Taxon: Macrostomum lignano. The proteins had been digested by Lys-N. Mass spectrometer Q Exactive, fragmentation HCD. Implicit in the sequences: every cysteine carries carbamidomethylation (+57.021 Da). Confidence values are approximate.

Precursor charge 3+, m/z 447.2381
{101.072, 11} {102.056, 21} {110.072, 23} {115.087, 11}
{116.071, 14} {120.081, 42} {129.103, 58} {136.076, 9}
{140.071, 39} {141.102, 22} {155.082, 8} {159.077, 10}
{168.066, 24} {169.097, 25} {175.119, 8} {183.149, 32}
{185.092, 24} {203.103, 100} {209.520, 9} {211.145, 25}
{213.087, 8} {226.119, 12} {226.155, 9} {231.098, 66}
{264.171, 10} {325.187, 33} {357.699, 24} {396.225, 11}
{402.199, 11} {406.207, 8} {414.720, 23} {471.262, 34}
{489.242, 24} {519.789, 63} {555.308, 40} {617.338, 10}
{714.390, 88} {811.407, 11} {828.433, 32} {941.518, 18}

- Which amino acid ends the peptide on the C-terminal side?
  It is glutamate (E).

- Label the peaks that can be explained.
  y4 = 489.24 | y5 = 617.34 | y6 = 714.39 | y6 2+ = 357.70 | y7 = 828.43 | y7 2+ = 414.72 | y8 = 941.52 | y8 2+ = 471.26 | y9 2+ = 519.79 | y10 2+ = 555.31 | b2 = 231.10 | y7-NH3 = 811.41 | y7-NH3 2+ = 406.21 | b2-H2O = 213.09 | a2 = 203.10 | int(AP-CO) = 141.10 | int(AP) = 169.10 | int(PL-CO) = 183.15 | int(PL) = 211.15 | int(PK) = 226.16 | int(PLN) = 325.19 | int(APLN) = 396.23 | immonium E = 102.06

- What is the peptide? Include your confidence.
  TEAPLNPKANRE (99%)